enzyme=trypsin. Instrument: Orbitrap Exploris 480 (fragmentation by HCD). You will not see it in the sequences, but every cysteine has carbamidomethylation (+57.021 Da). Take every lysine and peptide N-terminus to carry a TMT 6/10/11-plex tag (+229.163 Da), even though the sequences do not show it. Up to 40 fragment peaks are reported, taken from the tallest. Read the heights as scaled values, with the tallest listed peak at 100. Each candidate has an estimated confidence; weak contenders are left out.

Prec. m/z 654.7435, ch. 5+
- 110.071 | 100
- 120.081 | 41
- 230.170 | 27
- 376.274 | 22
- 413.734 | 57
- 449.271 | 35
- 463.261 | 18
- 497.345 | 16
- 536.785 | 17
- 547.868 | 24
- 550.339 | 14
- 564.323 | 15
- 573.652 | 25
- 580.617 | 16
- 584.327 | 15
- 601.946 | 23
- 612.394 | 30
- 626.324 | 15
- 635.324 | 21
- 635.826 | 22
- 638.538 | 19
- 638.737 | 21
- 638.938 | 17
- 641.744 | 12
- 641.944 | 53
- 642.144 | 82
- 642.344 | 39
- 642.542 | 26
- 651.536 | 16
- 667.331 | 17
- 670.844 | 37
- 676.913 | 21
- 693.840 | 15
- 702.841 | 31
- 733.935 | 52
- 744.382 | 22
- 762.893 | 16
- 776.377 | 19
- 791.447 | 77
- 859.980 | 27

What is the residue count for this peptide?
21 residues long.

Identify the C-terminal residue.
K, lysine.

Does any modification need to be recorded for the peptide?
Yes. Modification entry: oxidation on M7.

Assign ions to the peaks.
376.27: y1 | 497.35: y4 2+ | 547.87: y5 2+ | 612.39: y6 2+ | 676.91: y7 2+ | 733.94: y8 2+ | 791.45: y9 2+ | 859.98: y10 2+ | 573.65: y10 3+ | 413.73: b5 2+ | 463.26: b6 2+ | 536.79: b7 2+ | 667.33: b9 2+ | 702.84: b10 2+ | 776.38: b11 2+ | 601.95: b13 3+ | 693.84: b10-H2O 2+ | 641.94: p-CH4SO 5+ | 110.07: imm(H) | 120.08: imm(F) | 230.17: intact tag | 642.14: p-CH4SO 5+ isotope | 642.34: p-CH4SO 5+ 2nd isotope | 642.54: p-CH4SO 5+ 3rd isotope

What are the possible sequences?
RPEVDVM[Oxidation]CTAFHDNEETFLKK, 0.99

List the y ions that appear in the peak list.
y1, y4, y5, y6, y7, y8, y9 and y10.

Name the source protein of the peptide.
Albumin (ALB, P02768), residues 141 to 161.

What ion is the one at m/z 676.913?
m/z 676.913 is identified as y7 2+, representing the last 7 residues (EETFLKK), charge 2+.